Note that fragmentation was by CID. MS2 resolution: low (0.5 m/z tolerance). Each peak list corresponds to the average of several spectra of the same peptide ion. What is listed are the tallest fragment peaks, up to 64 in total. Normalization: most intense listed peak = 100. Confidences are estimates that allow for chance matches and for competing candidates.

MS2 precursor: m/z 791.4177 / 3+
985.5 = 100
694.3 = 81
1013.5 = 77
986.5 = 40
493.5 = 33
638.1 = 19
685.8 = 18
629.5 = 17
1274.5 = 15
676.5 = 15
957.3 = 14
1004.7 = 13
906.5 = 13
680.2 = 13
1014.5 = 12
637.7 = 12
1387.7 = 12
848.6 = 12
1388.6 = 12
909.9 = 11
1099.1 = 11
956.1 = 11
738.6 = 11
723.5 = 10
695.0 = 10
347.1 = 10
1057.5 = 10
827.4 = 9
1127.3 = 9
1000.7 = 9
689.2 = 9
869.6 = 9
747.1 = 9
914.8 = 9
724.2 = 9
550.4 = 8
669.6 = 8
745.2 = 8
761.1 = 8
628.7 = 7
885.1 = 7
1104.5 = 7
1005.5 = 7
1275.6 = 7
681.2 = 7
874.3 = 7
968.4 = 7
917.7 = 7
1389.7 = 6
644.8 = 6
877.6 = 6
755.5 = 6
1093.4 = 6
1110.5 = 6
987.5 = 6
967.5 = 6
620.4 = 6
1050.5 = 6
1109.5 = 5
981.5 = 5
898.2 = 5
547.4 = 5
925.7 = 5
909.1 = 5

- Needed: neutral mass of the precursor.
  A neutral mass of 2371.231 Da follows from (m/z − 1.00728) × 3.

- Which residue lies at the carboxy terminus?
  Lysine (K)

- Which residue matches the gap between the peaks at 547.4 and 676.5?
  A residue mass of 129.0, that of glutamate (E), matches the observed gap of 129.1.

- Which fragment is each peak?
  347.1 is y3+, 493.5 is y9++, 547.4 is y5+, 638.1 is b10++, 676.5 is y6+, 680.2 is y12++, 694.3 is b11++, 957.3 is b16++, 967.5 is y9-H2O+, 985.5 is y9+, 986.5 is y9+ M+1, 1004.7 is b17-H2O++, 1013.5 is b17++, 1057.5 is b18++, 1109.5 is b9-H2O+, 1110.5 is b9-NH3+, 1274.5 is b10+, 1275.6 is b10+ M+1, 1387.7 is b11+, 1388.6 is b11+ M+1

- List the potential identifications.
  FEHENLDELFIPVLESLSLK (confidence 99%)

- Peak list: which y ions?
  y3, y5, y6, y9 and y12.

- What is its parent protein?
  Ubiquitin conjugation factor E4 (ufd2, Q9HE05), residues 220 to 239.

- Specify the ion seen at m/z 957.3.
  Peak at m/z 957.3, assigned b16++: the first 16 residues (FEHENLDELFIPVLES), charge 2+.